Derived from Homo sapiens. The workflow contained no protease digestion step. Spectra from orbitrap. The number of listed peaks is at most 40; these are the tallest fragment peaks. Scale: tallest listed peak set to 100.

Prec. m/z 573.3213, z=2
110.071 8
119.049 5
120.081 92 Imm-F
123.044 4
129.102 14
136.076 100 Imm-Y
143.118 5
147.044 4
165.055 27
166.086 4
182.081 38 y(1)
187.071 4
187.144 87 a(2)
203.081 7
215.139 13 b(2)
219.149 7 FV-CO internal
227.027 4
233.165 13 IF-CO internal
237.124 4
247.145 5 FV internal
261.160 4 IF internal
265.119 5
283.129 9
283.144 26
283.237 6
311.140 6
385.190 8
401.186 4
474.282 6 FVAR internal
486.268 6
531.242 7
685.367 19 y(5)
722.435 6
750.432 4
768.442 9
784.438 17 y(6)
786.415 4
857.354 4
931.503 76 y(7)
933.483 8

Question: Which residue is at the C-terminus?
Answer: Tyrosine [Y].

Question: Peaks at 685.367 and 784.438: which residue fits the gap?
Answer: A difference of 99.071 is observed; it matches valine (V), residue mass 99.068.

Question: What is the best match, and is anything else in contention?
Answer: TIFVARLYY
How sure: confident

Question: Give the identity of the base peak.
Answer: Assignment for m/z 136.076: Imm-Y, i.e. the immonium ion of tyrosine.

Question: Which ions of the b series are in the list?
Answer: b2.

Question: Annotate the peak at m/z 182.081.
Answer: m/z 182.081 is labelled y(1), which refers to the last residue (Y), charge 1+.